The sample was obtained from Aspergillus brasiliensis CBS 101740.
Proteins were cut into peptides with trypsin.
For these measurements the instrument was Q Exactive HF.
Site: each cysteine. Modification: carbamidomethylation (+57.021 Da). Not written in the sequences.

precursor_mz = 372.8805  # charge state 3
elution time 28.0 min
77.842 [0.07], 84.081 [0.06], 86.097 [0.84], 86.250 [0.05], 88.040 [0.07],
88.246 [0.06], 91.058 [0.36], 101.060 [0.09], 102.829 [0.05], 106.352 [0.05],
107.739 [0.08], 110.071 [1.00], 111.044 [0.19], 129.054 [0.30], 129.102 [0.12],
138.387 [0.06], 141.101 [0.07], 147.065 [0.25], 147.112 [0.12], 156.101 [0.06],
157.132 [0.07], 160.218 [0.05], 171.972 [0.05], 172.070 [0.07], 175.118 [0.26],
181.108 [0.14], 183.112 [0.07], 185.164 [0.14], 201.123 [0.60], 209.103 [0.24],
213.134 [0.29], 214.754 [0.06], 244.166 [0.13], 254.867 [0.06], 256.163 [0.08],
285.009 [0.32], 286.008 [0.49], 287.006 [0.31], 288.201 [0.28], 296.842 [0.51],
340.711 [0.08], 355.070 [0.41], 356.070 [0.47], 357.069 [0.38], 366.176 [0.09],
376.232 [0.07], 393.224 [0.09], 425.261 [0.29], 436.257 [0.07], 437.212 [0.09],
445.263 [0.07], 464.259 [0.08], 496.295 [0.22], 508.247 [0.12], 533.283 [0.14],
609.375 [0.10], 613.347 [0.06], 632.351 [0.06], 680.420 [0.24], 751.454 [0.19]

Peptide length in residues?
Peptide length = 10 residues.

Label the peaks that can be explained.
m/z 175.118: y1
m/z 288.201: y2
m/z 425.261: y3
m/z 213.134: y3²⁺
m/z 496.295: y4
m/z 609.375: y5
m/z 680.420: y6
m/z 340.711: y6²⁺
m/z 751.454: y7
m/z 376.232: y7²⁺
m/z 296.842: y8³⁺
m/z 366.176: b3
m/z 437.212: b4
m/z 508.247: b5
m/z 88.040: a1
m/z 201.123: a2
m/z 181.108: internal HA-CO
m/z 209.103: internal HA
m/z 256.163: internal AAL
m/z 393.224: internal IHAA
m/z 86.097: imm(L/I)
m/z 110.071: imm(H)

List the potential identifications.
{"DIHAALAHIR": "99%"}